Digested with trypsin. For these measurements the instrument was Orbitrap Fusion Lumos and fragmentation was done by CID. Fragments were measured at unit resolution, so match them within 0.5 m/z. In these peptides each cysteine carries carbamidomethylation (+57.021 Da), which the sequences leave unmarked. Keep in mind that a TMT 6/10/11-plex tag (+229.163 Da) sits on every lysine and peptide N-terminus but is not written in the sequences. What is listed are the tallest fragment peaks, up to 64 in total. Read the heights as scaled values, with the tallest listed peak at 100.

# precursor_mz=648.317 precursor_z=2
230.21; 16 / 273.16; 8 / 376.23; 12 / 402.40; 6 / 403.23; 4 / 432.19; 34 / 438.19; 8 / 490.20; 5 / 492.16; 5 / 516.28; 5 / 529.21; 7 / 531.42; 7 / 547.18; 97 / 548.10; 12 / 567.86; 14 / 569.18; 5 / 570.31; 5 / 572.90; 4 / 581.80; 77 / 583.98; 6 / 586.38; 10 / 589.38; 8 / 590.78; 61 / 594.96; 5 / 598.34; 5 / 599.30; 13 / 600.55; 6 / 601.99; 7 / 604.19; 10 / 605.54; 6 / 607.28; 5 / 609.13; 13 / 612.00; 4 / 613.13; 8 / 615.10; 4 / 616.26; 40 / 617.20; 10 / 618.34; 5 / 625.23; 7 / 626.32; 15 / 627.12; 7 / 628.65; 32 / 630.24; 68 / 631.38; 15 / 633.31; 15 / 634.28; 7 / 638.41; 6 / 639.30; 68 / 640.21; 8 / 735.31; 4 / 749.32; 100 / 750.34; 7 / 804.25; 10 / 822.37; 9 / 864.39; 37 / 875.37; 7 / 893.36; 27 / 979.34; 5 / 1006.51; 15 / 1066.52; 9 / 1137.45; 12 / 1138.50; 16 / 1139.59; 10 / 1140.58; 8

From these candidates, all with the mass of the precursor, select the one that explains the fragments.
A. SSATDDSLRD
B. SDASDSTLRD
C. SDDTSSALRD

C fits best. Series b and y, matched ions: 7 for A, 9 for B and 12 for C.

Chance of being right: 0.98
What each peak is: 403.23 [y3] | 749.32 [y7] | 864.39 [y8] | 979.34 [y9] | 490.20 [y9++] | 432.19 [b2] | 547.18 [b3] | 735.31 [b5] | 822.37 [b6] | 893.36 [b7] | 1006.51 [b8] | 581.80 [b9++] | 273.16 [y2-NH3] | 529.21 [b3-H2O] | 630.24 [b4-H2O] | 804.25 [b6-H2O] | 875.37 [b7-H2O] | 639.30 [prec-H2O++] | 548.10 [b3 13C] | 631.38 [b4-H2O 13C] | 750.34 [y7 13C]